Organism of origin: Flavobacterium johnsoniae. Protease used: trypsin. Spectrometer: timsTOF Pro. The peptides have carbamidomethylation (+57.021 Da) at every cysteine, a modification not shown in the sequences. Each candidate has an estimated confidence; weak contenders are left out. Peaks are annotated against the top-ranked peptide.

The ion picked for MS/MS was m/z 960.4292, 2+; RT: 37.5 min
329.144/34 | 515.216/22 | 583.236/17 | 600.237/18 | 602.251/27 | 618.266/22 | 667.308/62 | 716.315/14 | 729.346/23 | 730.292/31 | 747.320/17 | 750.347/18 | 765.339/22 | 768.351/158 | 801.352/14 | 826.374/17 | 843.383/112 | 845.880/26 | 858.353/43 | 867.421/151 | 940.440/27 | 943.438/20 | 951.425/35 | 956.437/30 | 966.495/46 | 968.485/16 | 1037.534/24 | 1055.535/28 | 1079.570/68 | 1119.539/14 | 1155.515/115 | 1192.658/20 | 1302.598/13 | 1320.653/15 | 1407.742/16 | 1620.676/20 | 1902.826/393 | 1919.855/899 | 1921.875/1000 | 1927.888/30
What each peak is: 858.35 (y8), 1155.52 (y11), 1302.60 (y12), 716.32 (y13++), 845.88 (y16++), 618.27 (b6), 765.34 (b7), 1119.54 (b11), 750.35 (b15++), 801.35 (y15-H2O++), 747.32 (b7-H2O), 951.43 (precursor-H2O++), 1919.86 (precursor)
Likeliest peptide: QTASTEFPTVGGHDAMDR (confidence 90%)
Elemental formula: C79H122N24O30S; Monoisotopic mass: 1918.8479 Da; Mass error: -2.1 ppm; Species: Flavobacterium johnsoniae; Precursor neutral mass: 1918.844 Da; Stretches of unproven order: Q1-T2, A3-T5, P8-V10, G12-A15, M16-R18